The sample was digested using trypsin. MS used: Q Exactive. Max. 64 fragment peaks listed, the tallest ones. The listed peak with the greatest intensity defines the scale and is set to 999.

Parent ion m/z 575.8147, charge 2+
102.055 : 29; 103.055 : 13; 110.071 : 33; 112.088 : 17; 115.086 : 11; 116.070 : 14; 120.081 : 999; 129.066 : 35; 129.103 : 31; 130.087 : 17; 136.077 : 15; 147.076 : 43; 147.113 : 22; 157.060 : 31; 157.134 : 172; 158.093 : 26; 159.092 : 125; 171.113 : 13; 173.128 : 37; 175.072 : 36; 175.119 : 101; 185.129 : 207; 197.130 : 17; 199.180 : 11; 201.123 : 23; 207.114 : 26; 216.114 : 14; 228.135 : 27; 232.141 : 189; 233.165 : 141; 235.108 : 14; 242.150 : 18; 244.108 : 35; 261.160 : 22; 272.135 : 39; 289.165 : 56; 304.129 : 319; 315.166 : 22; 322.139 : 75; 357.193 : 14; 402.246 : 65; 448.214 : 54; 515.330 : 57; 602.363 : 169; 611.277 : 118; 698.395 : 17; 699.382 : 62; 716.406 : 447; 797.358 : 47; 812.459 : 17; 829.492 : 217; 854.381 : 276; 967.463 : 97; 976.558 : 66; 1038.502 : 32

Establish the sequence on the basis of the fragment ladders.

For precursor m/z 575.8147 and charge 2+: neutral mass 1149.615 Da.

y series from the C-terminal end, starting value H2O + H+ (19.018):
y1 175.119: +156.101 = R
y2 289.165: +114.046 = N
y3 402.246: +113.081 = L/I
y4 515.330: +113.084 = L/I
y5 602.363: +87.033 = S
y6 716.406: +114.043 = N
y7 829.492: +113.086 = L/I
y8 976.558: +147.066 = F
What remains between the final y ion and the whole peptide (MH+)? 174.06 = possibly A + C, or S + S (order not shown)

b ions read from the N-terminal end; the starting point is a proton (1.007):
b2 175.072: +174.065 = possibly A + C, or S + S (order not shown)
b3 322.139: +147.067 = F

Sequence with mass gaps: [gap 174.065]FLNSLLNR. L = Leu or Ile.

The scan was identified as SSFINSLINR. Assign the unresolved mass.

Gap 174.065 -> SS (174.064)
Whole peptide: calculated 1149.614 Da, measured 1149.615.

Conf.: 0.99
Annotated peaks: {"112.088": "imm(R-NH3)", "120.081": "imm(F)", "147.076": "a(2)+", "157.060": "b(2)-H2O+", "158.093": "y(1)-NH3+", "173.128": "internal SL-CO", "175.072": "b(2)+", "175.119": "y(1)+", "201.123": "internal SL", "207.114": "internal SF-CO", "228.135": "internal IN", "233.165": "internal FI-CO", "235.108": "internal SF", "261.160": "internal FI", "272.135": "y(2)-NH3+", "289.165": "y(2)+", "304.129": "b(3)-H2O+", "315.166": "internal INS", "322.139": "b(3)+", "402.246": "y(3)+", "515.330": "y(4)+", "602.363": "y(5)+", "698.395": "y(6)-H2O+", "699.382": "y(6)-NH3+", "716.406": "y(6)+", "812.459": "y(7)-NH3+", "829.492": "y(7)+", "976.558": "y(8)+"}